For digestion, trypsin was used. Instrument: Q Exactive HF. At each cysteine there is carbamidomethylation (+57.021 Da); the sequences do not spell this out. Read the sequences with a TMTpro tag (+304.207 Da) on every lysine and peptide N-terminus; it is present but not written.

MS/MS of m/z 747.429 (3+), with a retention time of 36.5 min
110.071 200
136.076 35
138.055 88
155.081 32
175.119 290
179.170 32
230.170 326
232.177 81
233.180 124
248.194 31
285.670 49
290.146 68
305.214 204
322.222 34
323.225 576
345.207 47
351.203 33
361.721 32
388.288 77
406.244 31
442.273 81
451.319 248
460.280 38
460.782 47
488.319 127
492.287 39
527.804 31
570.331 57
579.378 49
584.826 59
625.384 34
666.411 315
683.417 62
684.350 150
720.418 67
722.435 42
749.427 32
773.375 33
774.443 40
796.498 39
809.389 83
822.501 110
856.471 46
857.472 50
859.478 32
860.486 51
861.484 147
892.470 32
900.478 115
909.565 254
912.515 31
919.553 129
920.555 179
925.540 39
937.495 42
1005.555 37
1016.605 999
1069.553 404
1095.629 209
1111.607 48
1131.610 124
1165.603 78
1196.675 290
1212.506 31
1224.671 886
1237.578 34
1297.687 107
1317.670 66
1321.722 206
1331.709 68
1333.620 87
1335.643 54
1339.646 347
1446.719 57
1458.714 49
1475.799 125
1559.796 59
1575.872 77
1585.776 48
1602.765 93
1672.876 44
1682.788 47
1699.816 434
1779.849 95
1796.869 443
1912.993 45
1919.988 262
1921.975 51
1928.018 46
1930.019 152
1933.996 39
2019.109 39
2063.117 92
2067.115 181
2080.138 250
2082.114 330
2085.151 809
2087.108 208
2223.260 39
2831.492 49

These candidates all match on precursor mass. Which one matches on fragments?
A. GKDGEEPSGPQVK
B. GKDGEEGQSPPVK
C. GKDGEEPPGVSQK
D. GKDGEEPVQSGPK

The peptide is GKDGEEPPGVSQK (C). Counting the matched b and y ions gives 10 for A, 7 for B, 13 for C and 10 for D.

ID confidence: 0.99
Annotation: intact tag = 305.21 | internal PPGV = 351.20 | y1 = 451.32 | y6²⁺ = 460.28 | y2 = 579.38 | y3 = 666.41 | y5 = 822.50 | b3 = 909.57 | y6 = 919.55 | y7 = 1016.61 | b5 = 1095.63 | a6 = 1196.68 | b6 = 1224.67 | b7 = 1321.72 | y10 = 1331.71 | b9 = 1475.80